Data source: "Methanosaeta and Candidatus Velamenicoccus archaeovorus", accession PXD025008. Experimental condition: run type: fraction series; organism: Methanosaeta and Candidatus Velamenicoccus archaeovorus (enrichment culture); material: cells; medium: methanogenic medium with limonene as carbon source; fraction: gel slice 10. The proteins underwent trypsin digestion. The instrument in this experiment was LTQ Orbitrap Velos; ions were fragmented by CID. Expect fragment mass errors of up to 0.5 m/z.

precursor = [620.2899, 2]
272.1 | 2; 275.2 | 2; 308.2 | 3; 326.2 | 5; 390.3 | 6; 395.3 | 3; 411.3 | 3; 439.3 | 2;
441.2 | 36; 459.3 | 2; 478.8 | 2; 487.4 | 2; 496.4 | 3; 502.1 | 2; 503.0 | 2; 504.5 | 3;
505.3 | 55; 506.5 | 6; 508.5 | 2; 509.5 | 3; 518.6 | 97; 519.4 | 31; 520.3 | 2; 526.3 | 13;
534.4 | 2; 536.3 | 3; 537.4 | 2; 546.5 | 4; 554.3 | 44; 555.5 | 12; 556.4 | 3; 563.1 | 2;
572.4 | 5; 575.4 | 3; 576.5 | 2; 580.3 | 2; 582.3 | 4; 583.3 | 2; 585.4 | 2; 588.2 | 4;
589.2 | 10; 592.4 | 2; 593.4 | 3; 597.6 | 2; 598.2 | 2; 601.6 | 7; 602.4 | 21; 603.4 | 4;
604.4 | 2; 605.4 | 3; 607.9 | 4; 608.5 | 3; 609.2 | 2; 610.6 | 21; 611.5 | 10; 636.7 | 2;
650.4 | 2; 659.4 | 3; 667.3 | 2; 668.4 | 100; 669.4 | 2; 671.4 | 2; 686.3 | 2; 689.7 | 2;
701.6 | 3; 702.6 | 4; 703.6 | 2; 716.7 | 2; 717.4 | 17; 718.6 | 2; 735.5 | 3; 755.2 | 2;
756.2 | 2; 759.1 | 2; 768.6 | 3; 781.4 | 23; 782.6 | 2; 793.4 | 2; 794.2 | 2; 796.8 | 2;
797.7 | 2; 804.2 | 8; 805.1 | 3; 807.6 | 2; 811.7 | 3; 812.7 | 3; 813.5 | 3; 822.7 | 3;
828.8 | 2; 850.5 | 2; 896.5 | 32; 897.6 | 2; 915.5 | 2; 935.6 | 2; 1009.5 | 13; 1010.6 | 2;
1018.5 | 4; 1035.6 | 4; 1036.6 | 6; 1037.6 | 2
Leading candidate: ETIDLYDDAGK
Probability: 99%
Calculated mass: 1238.5667 Da
Mass error: -1.1 ppm
Order taken from the database: E1-T2, D8-A9, G10-K11
Marked peaks: 390.3 (y4) | 441.2 (b4-H2O) | 459.3 (b4) | 505.3 (y5) | 506.5 (y5 13C) | 554.3 (b5-H2O) | 572.4 (b5) | 650.4 (y6-H2O) | 668.4 (y6) | 669.4 (y6 13C) | 717.4 (b6-H2O) | 718.6 (b6-H2O 13C) | 735.5 (b6) | 781.4 (y7) | 782.6 (y7 13C) | 896.5 (y8) | 897.6 (y8 13C) | 1009.5 (y9) | 1010.6 (y9 13C) | 1018.5 (b9-H2O) | 1036.6 (b9) | 1037.6 (b9 13C)